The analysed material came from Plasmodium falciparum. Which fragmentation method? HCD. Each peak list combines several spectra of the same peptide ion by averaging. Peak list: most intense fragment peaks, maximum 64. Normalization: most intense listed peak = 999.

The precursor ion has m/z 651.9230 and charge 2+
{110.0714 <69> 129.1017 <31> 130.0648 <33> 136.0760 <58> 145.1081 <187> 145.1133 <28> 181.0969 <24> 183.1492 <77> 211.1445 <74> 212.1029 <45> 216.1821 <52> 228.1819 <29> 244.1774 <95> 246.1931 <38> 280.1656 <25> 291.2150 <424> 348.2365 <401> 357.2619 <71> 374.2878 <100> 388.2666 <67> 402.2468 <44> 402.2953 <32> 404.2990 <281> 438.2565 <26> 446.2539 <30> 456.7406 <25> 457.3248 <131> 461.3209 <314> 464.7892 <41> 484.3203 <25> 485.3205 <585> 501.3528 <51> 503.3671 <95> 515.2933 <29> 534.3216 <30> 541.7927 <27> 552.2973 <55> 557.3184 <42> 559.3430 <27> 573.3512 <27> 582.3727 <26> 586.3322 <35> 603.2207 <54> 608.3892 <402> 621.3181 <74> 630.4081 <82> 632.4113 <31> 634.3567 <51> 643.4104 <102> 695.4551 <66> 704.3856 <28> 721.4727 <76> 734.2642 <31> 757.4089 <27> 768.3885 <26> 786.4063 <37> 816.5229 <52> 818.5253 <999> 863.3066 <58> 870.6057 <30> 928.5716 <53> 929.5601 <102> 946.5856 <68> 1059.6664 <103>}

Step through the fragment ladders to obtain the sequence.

For precursor m/z 651.9230 and charge 2+: neutral mass 1301.831 Da.

In the y series, reading runs from the C-terminus and begins at water plus a proton (19.018):
y1 291.2150: +272.1972 = K(+144.10)
y2 348.2365: +57.0215 = G
y3 461.3209: +113.0844 = L/I
y4 608.3892: +147.0683 = F
y5 721.4727: +113.0835 = L/I
y6 818.5253: +97.0526 = P
y7 946.5856: +128.0603 = Q
y8 1059.6664: +113.0808 = L/I
Beyond the last y ion, up to the whole peptide (MH+): 243.17 = V with the terminal +144.10

b series read N-terminus first; origin at a proton (1.007):
b1 244.1774: +243.1701 = V with the terminal +144.10
b2 357.2619: +113.0845 = L/I
b3 485.3205: +128.0586 = Q
b4 582.3727: +97.0522 = P
b5 695.4551: +113.0824 = L/I

matched_peptide = [+144.1021]-VIQPIFLGK[+144.1021]; calculated_mass = 1301.831 Da. These steps cannot tell L from I.

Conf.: 99%
Annotated peaks: 145.1081 -> tag ion, 183.1492 -> int. PI-CO, 211.1445 -> int. PI, 216.1821 -> a1, 244.1774 -> b1, 291.2150 -> y1, 348.2365 -> y2, 357.2619 -> b2, 457.3248 -> a3, 461.3209 -> y3, 485.3205 -> b3, 582.3727 -> b4, 608.3892 -> y4, 643.4104 -> prec-NH3^2+, 695.4551 -> b5, 721.4727 -> y5, 818.5253 -> y6, 929.5601 -> y7-NH3, 946.5856 -> y7, 1059.6664 -> y8